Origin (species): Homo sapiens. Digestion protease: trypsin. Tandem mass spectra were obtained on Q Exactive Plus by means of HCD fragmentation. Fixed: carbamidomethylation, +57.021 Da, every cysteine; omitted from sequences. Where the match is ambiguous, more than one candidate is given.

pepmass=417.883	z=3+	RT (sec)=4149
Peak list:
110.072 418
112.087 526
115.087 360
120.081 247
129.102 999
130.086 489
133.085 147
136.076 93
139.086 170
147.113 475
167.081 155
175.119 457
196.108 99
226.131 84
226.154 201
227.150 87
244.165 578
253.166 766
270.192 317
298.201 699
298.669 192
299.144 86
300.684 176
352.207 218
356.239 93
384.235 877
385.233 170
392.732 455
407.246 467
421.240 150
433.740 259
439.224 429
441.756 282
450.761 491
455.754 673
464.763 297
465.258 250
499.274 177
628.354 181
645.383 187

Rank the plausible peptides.
#1 IRNPFRGS[Phospho]PK: 99%

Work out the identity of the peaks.
imm. R-NH3: 112.087
imm. F: 120.081
y1-H2O: 129.102
y1-NH3: 130.086
y1: 147.113
y2-H2O: 226.154
y2: 244.165
b2-NH3: 253.166
b2: 270.192
a3: 356.239
b3: 384.235
b6++: 392.732
b7++: 421.240
b8-H3PO4++: 455.754
b5: 628.354

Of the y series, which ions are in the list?
y1 and y2.

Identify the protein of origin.
Zinc finger protein 638 (ZNF638, Q14966), residues 545 to 554.

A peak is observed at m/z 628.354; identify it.
m/z 628.354 corresponds to b5, i.e. the first 5 residues (IRNPF), charge 1+.

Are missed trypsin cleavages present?
The peptide has 2, after R2 and R6.